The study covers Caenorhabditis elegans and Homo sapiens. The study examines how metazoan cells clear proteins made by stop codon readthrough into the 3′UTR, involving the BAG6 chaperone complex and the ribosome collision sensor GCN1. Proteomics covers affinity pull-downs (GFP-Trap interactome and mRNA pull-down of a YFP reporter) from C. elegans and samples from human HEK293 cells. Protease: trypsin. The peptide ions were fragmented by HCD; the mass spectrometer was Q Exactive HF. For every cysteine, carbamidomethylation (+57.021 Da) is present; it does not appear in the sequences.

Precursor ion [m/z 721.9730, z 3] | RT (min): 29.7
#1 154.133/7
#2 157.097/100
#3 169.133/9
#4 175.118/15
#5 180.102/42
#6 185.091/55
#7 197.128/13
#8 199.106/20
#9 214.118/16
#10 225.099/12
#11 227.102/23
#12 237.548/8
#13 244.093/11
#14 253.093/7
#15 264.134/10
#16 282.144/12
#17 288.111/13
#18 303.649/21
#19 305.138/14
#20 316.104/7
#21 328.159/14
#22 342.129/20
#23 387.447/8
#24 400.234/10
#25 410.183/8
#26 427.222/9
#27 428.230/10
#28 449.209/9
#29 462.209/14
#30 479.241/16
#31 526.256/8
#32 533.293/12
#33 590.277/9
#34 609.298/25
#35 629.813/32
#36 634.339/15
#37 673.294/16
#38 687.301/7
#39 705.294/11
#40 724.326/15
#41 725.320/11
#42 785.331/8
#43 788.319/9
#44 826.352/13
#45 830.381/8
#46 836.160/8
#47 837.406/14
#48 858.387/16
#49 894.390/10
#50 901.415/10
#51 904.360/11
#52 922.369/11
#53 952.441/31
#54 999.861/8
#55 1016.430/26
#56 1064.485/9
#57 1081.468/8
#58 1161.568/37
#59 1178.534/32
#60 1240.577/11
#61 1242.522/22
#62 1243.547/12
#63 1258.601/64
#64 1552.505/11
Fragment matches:
175.12  y1 +R
526.26  y4 +YST
673.29  y5 +M[+15.9949]
788.32  y6 +D
901.42  y7 +I
1016.43  y8 +D
1242.52  y10 +PE
826.35  y14(2+)
785.33  b7
922.37  b8 +H
609.30  y5-CH4SO
724.33  y6-CH4SO
837.41  y7-CH4SO
1081.47  y9-CH4SO
197.13  b2-CH4SO
449.21  b4-CH4SO
904.36  b8-H2O
894.39  a8
Suggested sequence: LM[+15.9949]DHGQSHPEDIDM[+15.9949]YSTR
Match probability: 0.90
Alternative assignments: none found
Mods: oxidation on M2 and oxidation on M14 | Molecular formula: C88H134N26O34S2 | Calculated monoisotopic mass: 2162.8997 Da | Error: -1.2 ppm | Share of listed intensity explained: 23% | Organism: Homo sapiens | Observed mass: 2162.897 Da | Order not fixed by the main ion series: L1-H4, G5-S7, P9-E10, Y15-T17